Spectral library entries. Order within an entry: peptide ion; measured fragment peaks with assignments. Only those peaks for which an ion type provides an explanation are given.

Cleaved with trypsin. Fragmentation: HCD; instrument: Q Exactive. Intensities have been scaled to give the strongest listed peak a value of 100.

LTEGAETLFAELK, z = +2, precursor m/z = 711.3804
102.0551(35) <immonium E>
120.0809(100) <immonium F>
129.1024(78) <y1-H2O>
130.0864(23) <y1-NH3>
147.1128(38) <y1>
187.1443(79) <a2>
197.1289(84) <b2-H2O>
215.1392(53) <b2>
240.0973(9) <EGA-H2O internal>
258.1085(26) <EGA internal>
260.1970(46) <y2>
288.1192(18) <TEG internal>
326.1728(18) <b3-H2O>
348.1568(18) <FAE internal>
359.1569(9) <TEGA internal>
371.2301(19) <y3-H2O>
389.2385(15) <y3>
460.2755(26) <y4>
583.2736(8) <b6-H2O>
601.2827(8) <b6>
607.3467(36) <y5>
720.4279(15) <y6>
821.4726(19) <y7>
950.5132(13) <y8>
1078.5828(23) <y10>
Assignment confidence: 99%

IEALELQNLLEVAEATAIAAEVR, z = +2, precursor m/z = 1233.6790
175.1192(25) <y1>
185.1288(15) <AL internal>
201.0872(14) <EA internal>
215.1392(14) <a2>
225.1228(8) <b2-H2O>
228.1343(6) <NL internal>
242.1498(11) <LQ internal>
243.1092(7) <QN internal>
243.1336(68) <b2>
257.1608(5) <y2-NH3>
274.1874(57) <y2>
296.1616(11) <b3-H2O>
314.1710(83) <b3>
341.2189(6) <NLL internal>
353.1822(9) <ELQ-H2O internal>
356.2205(11) <LEL internal>
371.1935(9) <ELQ internal>
399.2607(11) <a4>
403.2302(11) <y3>
427.2559(23) <b4>
443.2139(32) <EALE internal>
469.2760(10) <LQNL internal>
470.2640(5) <NLLE internal>
474.2672(22) <y4>
484.2801(4) <LELQ internal>
528.3029(10) <a5>
538.2860(13) <b5-H2O>
545.3045(57) <y5>
556.2986(33) <b5>
641.3867(5) <a6>
658.3887(22) <y6>
669.3816(15) <b6>
729.4260(26) <y7>
797.4448(6) <b7>
830.4735(28) <y8>
893.4741(7) <b8-H2O>
894.4601(12) <b8-NH3>
901.5105(44) <y9>
911.4835(14) <b8>
1007.5432(6) <b9-NH3>
1012.5427(4) <y10-H2O>
1024.5668(18) <b9>
1030.5532(43) <y10>
1083.5851(4) <y11-H2O>
1101.5905(100) <y11>
1200.6594(64) <y12>
1311.6936(10) <y13-H2O>
1329.7023(68) <y13>
1442.7864(71) <y14>
1555.8698(24) <y15>
1652.8864(5) <y16-NH3>
1669.9172(30) <y16>
1780.9473(10) <y17-NH3>
1797.9709(15) <y17>
1911.0587(11) <y18>
2040.1069(4) <y19>
Assignment confidence: 99%

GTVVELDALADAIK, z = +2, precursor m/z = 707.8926
102.0554(4) <immonium E>
129.1029(7) <y1-H2O>
130.0869(9) <y1-NH3>
131.0820(5) <a2>
141.0664(11) <b2-H2O>
147.1134(18) <y1>
157.1341(5) <AL-CO internal>
159.0770(11) <b2>
171.1498(20) <VV-CO internal>
173.1292(6) <TV-CO internal>
183.1135(4) <TV-H2O internal>
185.1293(6) <AL internal>
187.0723(5) <DA internal>
199.1449(12) <VV internal>
201.1244(16) <TV internal>
215.1394(3) <EL-CO internal>
225.1233(3) <EL-H2O internal>
229.1192(22) <VE internal>
240.1351(100) <b3-H2O>
243.1350(2) <EL internal>
258.1096(11) <ADA internal>
258.1459(25) <b3>
260.1976(8) <y2>
300.1565(20) <LDA internal>
328.1866(6) <VVE internal>
329.2195(7) <a4>
331.2350(17) <y3>
339.2046(2) <b4-H2O>
340.1524(5) <ELD-H2O internal>
357.2180(6) <b4>
358.1621(3) <ELD internal>
371.1935(15) <DALA internal>
413.2402(2) <LDAL internal>
446.2629(15) <y4>
517.3011(18) <y5>
630.3842(10) <y6>
701.4220(16) <y7>
816.4481(21) <y8>
929.5337(17) <y9>
1040.5670(3) <y10-H2O>
1058.5759(17) <y10>
1157.6509(7) <y11>
Assignment confidence: 99%

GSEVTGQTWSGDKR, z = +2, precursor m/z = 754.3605
117.0659(7) <a2>
127.0506(32) <b2-H2O>
145.0612(15) <b2>
159.0763(6) <TG internal>
175.1193(30) <y1>
183.1133(8) <VT-H2O internal>
199.0716(4) <SE-H2O internal>
201.1237(16) <VT internal>
217.0828(3) <SE internal>
229.1195(4) <EV internal>
256.0933(59) <b3-H2O>
274.1039(34) <b3>
286.1885(3) <y2-NH3>
287.1355(8) <TGQ internal>
303.2146(100) <y2>
345.1777(6) <a4>
355.1605(7) <b4-H2O>
373.1718(10) <b4>
388.1833(3) <TGQT internal>
446.2235(7) <a5>
456.2112(3) <b5-H2O>
474.2217(4) <b5>
475.2633(5) <y4>
517.7574(5) <y9++>
559.7684(3) <y10-NH3++>
562.2971(17) <y5>
568.2784(8) <y10++>
617.8161(3) <y11++>
618.3187(4) <y11++ 13C>
748.3765(20) <y6>
849.4246(27) <y7>
960.4529(3) <y8-NH3>
977.4868(10) <y8>
1016.5009(4) <y9-H2O>
1017.4680(7) <y9-NH3>
1034.5056(34) <y9>
1118.5173(4) <y10-NH3>
1135.5535(38) <y10>
Assignment confidence: 99%

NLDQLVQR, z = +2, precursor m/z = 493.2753
72.0807(48) <immonium V>
84.0442(29) <immonium Q-NH3>
86.0963(100) <immonium L/I>
87.0551(12) <a1>
88.0390(33) <immonium D>
101.0708(18) <immonium Q>
158.0920(7) <y1-NH3>
175.1188(31) <y1>
200.1392(66) <a2>
211.1074(8) <b2-NH3>
228.1344(21) <b2>
286.1497(4) <y2-NH3>
303.1773(9) <y2>
326.1345(4) <b3-NH3>
343.1592(5) <b3>
357.1755(3) <LDQ internal>
402.2453(13) <y3>
515.3259(9) <y4>
643.3867(10) <y5>
758.4144(14) <y6>
Assignment confidence: 99%

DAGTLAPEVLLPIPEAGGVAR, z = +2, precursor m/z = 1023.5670
159.0762(5) <a2>
169.0973(2) <AP internal>
175.1193(5) <y1>
183.1496(12) <LP-CO internal>
185.1290(2) <LA internal>
187.0718(7) <b2>
187.1447(3) <TL-CO internal>
197.1289(4) <TL-H2O internal>
199.1080(4) <PE-CO internal>
201.1239(2) <EV-CO internal>
211.1445(7) <LP internal>
212.1035(6) <AGT-H2O internal>
213.1602(2) <VL internal>
215.1396(4) <TL internal>
227.1029(23) <PE internal>
229.1188(2) <EV internal>
230.1135(6) <AGT internal>
244.0929(6) <b3>
246.1561(2) <y2>
254.1504(5) <GTL-H2O internal>
258.1083(2) <EAG internal>
272.1622(2) <GTL internal>
282.1810(3) <LAP internal>
298.1398(4) <APE internal>
326.1711(28) <PEV internal>
327.1311(23) <b4-H2O>
343.1981(5) <AGTL internal>
345.1409(10) <b4>
397.2107(2) <APEV internal>
430.2295(2) <a5>
439.2564(16) <PEVL internal>
440.2115(17) <b5-H2O>
458.2250(5) <b5>
501.2675(3) <a6>
508.2770(2) <PIPEA internal>
511.2514(20) <b6-H2O>
529.2620(8) <b6>
530.3089(13) <y6>
552.3411(7) <PEVLL internal>
739.3687(4) <y8-NH3>
836.4114(2) <b9-H2O>
949.5076(5) <b10-H2O>
966.5381(100) <y10>
1079.6229(24) <y11>
1192.7074(21) <y12>
1291.7754(7) <y13>
1517.8718(60) <y15>
1588.9144(7) <y16>
Assignment confidence: 99%